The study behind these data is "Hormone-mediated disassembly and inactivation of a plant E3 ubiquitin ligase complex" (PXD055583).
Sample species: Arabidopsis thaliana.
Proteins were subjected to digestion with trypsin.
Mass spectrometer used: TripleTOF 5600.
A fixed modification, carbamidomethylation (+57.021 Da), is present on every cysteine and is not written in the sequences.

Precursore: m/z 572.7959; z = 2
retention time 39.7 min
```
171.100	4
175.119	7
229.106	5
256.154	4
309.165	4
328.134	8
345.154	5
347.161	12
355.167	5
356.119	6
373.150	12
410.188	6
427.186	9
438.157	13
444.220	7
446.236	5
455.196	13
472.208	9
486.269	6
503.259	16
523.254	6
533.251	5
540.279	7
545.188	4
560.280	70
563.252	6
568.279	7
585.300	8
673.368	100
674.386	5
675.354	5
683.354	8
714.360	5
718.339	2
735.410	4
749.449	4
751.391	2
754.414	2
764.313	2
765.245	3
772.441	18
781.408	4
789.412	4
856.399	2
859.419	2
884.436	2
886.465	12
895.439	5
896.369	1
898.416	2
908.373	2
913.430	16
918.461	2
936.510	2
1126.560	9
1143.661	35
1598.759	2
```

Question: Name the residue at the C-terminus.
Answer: Arginine (R).

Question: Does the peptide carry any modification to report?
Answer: No, none.

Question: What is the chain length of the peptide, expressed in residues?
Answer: 12 amino acid residues.

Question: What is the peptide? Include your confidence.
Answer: GSNNVLGGVGDR 99%

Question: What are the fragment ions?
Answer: 175.119 (y_1), 347.161 (y_3), 446.236 (y_4), 503.259 (y_5), 560.280 (y_6), 673.368 (y_7), 772.441 (y_8), 886.465 (y_9), 373.150 (b_4), 472.208 (b_5), 585.300 (b_6), 754.414 (y_8-H2O), 356.119 (b_4-NH3), 455.196 (b_5-NH3), 568.279 (b_6-NH3), 345.154 (a_4), 444.220 (a_5)

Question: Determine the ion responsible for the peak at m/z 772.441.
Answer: The ion at m/z 772.441 is y_8, corresponding to the last 8 residues (VLGGVGDR), charge 1+.